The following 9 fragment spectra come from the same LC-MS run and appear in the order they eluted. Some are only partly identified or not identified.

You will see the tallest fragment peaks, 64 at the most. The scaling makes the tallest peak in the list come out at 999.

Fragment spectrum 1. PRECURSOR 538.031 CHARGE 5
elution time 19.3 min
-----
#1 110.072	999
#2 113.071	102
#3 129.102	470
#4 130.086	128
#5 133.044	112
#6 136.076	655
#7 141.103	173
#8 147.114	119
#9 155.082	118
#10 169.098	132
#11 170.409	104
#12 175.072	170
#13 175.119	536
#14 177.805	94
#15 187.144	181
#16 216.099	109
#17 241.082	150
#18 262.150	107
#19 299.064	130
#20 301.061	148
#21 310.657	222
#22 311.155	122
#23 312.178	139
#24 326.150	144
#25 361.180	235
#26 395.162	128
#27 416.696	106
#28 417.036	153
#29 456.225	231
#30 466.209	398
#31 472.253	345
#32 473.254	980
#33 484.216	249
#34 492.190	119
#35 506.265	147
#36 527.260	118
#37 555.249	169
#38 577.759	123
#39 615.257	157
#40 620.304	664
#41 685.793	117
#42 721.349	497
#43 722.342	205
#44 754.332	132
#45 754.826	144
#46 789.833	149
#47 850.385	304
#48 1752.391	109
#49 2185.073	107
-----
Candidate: APGGGGSASDSTYAHGN[+0.9840]GYQETGGGHHR - moderate, 80%; alternatively none of these - very weak, 20%
Fragment annotation:
H immonium: 110.07
Y immonium: 136.08
a(2): 141.10
PG internal: 155.08
b(2): 169.10
y(1): 175.12
GSA internal: 216.10
y(6)++: 310.66
y(2): 312.18
y(7)++: 361.18
y(8)-H2O++: 416.70
b(7)-H2O: 466.21
b(7): 484.22
y(4): 506.27
a(8): 527.26
b(8): 555.25
y(6): 620.30
y(13)++: 685.79
y(7): 721.35
y(14)++: 754.33
y(14)++ iso1: 754.83
y(15)++: 789.83
y(8): 850.39

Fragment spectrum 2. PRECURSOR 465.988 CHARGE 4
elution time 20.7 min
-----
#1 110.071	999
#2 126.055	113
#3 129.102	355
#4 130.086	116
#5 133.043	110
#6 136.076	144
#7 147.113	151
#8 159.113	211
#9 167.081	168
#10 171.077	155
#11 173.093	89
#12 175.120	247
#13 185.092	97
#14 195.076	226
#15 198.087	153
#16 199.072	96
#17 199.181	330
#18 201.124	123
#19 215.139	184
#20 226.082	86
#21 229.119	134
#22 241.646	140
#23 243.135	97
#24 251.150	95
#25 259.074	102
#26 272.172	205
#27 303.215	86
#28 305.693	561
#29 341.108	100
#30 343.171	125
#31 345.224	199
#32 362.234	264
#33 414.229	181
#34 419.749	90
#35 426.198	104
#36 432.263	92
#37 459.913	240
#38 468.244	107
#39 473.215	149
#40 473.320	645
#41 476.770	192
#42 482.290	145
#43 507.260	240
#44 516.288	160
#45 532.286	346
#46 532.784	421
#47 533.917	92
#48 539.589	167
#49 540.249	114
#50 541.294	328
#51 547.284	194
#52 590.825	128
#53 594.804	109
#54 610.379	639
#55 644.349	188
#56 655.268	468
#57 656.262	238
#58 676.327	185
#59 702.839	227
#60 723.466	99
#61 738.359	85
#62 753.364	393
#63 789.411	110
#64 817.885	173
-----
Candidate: LLETTDRPD[-18.0106]GHQNNLR - very weak, 30%; alternatively none of these - moderate, 70%
Fragment annotation:
H immonium: 110.07
y(1): 175.12
a(2): 199.18
y(4): 516.29
y(10)++: 594.80
y(5): 644.35
y(12)++: 702.84
y(13)++: 753.36
y(14)++: 817.89

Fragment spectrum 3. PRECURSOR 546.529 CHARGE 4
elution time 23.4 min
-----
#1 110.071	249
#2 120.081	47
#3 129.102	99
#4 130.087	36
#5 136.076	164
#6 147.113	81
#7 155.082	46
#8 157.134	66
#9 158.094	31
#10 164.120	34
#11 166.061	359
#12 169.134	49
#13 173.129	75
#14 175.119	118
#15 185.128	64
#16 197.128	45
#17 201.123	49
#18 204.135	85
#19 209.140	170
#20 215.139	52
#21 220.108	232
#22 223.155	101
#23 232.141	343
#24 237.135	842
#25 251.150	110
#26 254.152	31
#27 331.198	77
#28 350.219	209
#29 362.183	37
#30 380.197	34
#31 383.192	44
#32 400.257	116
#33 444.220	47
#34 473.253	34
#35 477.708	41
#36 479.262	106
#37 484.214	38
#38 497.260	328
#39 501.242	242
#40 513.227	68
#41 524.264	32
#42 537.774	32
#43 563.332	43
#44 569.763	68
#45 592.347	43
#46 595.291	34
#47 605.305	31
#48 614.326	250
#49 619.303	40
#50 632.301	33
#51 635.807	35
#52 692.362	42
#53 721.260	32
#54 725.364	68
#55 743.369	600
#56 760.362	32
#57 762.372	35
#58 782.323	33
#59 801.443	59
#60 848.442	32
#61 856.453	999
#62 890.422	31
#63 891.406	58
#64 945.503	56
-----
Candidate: IAAGRPM[+15.9949]HC[+57.0215]QVPGVEYPVGK picked at isotope +1 - strong, 90%
Fragment annotation:
H immonium: 110.07
y(1)-H2O: 129.10
y(1)-NH3: 130.09
Y immonium: 136.08
y(1): 147.11
a(2): 157.13
b(2): 185.13
y(2): 204.14
y(4): 400.26
y(9)++: 473.25
b(10)++: 569.76
b(11)++: 619.30
y(6): 692.36
y(8): 848.44
y(9): 945.50

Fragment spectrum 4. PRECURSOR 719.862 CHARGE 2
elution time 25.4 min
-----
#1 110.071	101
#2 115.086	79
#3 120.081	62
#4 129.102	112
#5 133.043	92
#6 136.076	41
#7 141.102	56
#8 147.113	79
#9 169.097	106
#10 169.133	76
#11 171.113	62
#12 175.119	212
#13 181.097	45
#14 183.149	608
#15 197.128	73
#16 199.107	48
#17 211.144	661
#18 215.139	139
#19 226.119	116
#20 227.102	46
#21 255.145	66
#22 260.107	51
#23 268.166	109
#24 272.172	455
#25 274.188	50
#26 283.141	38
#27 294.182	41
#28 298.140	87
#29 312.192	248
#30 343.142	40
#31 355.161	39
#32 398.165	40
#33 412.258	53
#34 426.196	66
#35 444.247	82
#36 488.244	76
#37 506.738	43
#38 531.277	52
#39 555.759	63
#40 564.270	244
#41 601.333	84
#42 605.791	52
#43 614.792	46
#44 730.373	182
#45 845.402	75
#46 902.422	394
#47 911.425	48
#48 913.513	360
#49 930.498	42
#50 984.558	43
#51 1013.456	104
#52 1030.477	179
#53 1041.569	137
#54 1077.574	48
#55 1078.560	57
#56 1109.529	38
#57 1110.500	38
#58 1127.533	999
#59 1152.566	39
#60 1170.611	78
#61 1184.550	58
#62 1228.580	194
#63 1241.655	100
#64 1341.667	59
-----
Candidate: PLTPQGDELSEPR - very strong, 99%
Fragment annotation:
TP-CO internal: 171.11
y(1): 175.12
TP-H2O internal: 181.10
a(2): 183.15
LT-H2O internal: 197.13
TP internal: 199.11
b(2): 211.14
LT internal: 215.14
PQ internal: 226.12
EP internal: 227.10
y(2)-NH3: 255.15
y(2): 272.17
PQG internal: 283.14
b(3)-H2O: 294.18
b(3): 312.19
PQGD internal: 398.17
y(4): 488.24
y(9)-H2O++: 506.74
y(10)-NH3++: 555.76
y(10)++: 564.27
y(5): 601.33
y(11)-H2O++: 605.79
y(11)++: 614.79
y(6): 730.37
y(7): 845.40
y(8): 902.42
y(9)-NH3: 1013.46
y(9): 1030.48
y(10)-H2O: 1109.53
y(10)-NH3: 1110.50
y(10): 1127.53
y(11): 1228.58
y(12): 1341.67

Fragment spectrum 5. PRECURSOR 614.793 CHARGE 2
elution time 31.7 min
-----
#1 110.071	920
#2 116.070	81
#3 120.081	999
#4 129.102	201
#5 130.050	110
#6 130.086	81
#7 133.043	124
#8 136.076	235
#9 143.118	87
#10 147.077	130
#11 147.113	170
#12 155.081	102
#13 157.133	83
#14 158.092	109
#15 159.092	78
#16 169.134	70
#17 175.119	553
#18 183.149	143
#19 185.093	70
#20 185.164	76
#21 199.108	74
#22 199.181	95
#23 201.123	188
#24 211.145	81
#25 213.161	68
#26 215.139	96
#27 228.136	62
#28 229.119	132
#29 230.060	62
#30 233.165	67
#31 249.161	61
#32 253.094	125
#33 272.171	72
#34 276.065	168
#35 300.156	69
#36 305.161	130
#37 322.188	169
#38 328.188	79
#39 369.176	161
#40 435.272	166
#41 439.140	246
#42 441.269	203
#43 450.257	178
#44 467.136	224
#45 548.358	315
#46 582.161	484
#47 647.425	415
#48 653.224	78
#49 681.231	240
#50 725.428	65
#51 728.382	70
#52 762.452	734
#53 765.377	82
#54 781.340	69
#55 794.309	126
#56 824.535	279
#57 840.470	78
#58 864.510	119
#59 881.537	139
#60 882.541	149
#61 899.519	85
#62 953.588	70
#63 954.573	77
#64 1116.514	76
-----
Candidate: C[+39.9949]GEHDVLIFR - moderate, 70%; alternatively none of these - very weak, 30%
Fragment annotation:
H immonium: 110.07
F immonium: 120.08
y(1)-NH3: 158.09
y(1): 175.12
VL-CO internal: 185.16
VL internal: 213.16
HD internal: 253.09
y(2)-NH3: 305.16
y(2): 322.19
DVL internal: 328.19
y(3): 435.27
a(4): 439.14
DVLI internal: 441.27
y(7)++: 450.26
b(4): 467.14
y(4): 548.36
b(5): 582.16
y(5): 647.43
b(6): 681.23
y(6): 762.45
b(7): 794.31
y(7): 899.52

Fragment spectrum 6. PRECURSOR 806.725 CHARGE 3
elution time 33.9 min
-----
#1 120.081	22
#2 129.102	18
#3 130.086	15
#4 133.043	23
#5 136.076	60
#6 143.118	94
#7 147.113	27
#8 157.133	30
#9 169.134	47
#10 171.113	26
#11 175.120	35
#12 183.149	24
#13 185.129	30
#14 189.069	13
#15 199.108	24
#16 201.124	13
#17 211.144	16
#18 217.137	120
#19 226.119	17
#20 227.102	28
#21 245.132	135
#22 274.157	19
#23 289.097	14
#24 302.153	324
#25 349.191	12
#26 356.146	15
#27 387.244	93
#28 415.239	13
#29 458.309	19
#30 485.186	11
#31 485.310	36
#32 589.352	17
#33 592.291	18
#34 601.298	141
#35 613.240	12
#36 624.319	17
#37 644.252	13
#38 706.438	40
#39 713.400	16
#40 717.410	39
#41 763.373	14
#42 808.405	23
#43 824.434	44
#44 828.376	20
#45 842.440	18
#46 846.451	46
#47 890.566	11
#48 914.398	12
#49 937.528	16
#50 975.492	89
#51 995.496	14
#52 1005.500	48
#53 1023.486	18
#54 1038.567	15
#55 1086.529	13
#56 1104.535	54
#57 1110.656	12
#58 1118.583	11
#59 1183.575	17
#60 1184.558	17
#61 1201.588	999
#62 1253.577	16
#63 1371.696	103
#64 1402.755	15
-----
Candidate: ALIN[+0.9840]GDENLAC[+57.0215]QIYENNPQLK - moderate, 65%; alternatively ALINGDEN[+0.9840]LAC[+57.0215]QIYENNPQLK - very weak, 15%; alternatively none of these - very weak, 20%
Localization is not certain.
Fragment annotation (first sequence):
y(1)-H2O: 129.10
y(1)-NH3: 130.09
C(cam) immonium: 133.04
Y immonium: 136.08
y(1): 147.11
a(2): 157.13
b(2): 185.13
y(4): 485.31
y(6): 713.40
y(7)-H2O: 824.43
b(8): 828.38
y(7): 842.44
y(8): 1005.50
y(9): 1118.58

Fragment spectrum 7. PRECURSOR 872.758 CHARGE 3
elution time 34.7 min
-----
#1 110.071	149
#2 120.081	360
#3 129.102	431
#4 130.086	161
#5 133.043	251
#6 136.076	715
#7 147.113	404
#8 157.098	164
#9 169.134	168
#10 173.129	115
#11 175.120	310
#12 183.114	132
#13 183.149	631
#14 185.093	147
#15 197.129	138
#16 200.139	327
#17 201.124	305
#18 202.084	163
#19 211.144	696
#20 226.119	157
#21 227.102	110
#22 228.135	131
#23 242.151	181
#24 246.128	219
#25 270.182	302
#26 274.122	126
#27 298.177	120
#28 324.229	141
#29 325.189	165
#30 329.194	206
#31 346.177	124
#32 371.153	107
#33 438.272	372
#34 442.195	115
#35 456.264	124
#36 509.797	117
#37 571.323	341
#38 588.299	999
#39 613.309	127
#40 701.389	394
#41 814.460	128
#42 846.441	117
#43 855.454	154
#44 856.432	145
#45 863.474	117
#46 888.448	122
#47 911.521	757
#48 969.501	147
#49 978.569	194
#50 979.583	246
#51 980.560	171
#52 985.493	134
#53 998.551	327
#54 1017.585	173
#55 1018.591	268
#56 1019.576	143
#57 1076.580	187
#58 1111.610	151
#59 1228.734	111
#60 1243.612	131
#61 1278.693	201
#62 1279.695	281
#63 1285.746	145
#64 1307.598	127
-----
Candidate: GVLVDEENIC[+57.0215]ESC[+57.0215]LSPILPSDAAK - strong, 90%
Fragment annotation:
a(2): 129.10
y(1)-NH3: 130.09
C(cam) immonium: 133.04
y(1): 147.11
b(2): 157.10
y(2)-H2O: 200.14
y(2)-NH3: 201.12
y(5)++: 246.13
b(3): 270.18
LSP internal: 298.18
PIL internal: 324.23
PSDAA internal: 442.20
y(9)++: 456.26
y(6): 588.30
y(7): 701.39
y(8): 814.46
y(9): 911.52
b(9): 969.50
y(10): 998.55

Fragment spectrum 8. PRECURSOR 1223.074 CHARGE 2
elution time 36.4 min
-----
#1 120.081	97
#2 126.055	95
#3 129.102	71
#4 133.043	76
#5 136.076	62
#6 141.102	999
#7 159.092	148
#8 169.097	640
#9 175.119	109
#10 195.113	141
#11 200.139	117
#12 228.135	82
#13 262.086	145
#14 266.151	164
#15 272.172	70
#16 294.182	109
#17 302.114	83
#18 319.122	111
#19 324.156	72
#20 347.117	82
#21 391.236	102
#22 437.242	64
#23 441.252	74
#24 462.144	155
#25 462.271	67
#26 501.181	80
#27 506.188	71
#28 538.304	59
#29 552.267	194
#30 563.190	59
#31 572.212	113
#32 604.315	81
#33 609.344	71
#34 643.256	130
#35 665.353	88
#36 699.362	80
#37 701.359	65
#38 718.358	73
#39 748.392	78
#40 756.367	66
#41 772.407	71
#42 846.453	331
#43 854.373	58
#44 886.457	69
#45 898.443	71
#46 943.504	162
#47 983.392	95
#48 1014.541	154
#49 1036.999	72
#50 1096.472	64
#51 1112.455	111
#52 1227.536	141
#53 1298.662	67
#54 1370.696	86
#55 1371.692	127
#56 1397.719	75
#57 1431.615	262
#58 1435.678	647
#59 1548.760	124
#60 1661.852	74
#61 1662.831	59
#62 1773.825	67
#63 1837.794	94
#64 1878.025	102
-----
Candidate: APPPVFYNKPPEIDITC[+57.0215]WDAD - strong, 90%
Fragment annotation:
F immonium: 120.08
C(cam) immonium: 133.04
Y immonium: 136.08
a(2): 141.10
W immonium: 159.09
b(2): 169.10
b(3): 266.15
PPV internal: 294.18
PPE internal: 324.16
PPPV internal: 391.24
PPEI internal: 437.24
PPVF internal: 441.25
C[+57.0215]WD internal: 462.14
b(5): 462.27
y(4): 506.19
PPPVF internal: 538.30
PPEID internal: 552.27
TC[+57.0215]WD internal: 563.19
PPVFY internal: 604.32
b(6): 609.34
PPEIDI internal: 665.35
PPVFYN internal: 718.36
b(7): 772.41
b(8): 886.46
b(9): 1014.54
y(12): 1431.62
b(14)-NH3: 1548.76
b(15)-NH3: 1661.85

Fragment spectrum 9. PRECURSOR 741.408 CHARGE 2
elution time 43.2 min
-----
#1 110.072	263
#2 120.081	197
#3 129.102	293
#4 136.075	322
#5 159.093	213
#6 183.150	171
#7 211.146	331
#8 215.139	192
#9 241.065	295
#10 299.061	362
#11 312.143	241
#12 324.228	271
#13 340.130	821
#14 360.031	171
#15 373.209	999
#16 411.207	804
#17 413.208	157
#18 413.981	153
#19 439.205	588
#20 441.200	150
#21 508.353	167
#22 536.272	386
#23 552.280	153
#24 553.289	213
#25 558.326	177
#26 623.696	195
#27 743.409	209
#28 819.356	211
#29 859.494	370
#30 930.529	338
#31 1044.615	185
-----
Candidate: C[+39.9949]PVVLAPLLYPEK - moderate, 75%; alternatively none of these - very weak, 25%
Fragment annotation:
y(1)-H2O: 129.10
Y immonium: 136.08
PL-CO internal: 183.15
PL internal: 211.15
b(2): 241.07
a(3): 312.14
PLL internal: 324.23
b(3): 340.13
y(3): 373.21
a(4): 411.21
b(4): 439.21
y(4): 536.27
b(5): 552.28
y(7): 859.49
y(8): 930.53

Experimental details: The sample originates from Homo sapiens. Recorded for this sample: strain: U2OS; material: cells; genotype: TMEM55B wild type-GFP expression (adenovirus); treatment: sodium arsenite; dose: 300 µM; time: 2 h; extract: GFP pull-down, gel band, chymotrypsin digest. The mass spectrometer used was Orbitrap Fusion Lumos, with HCD as the fragmentation method.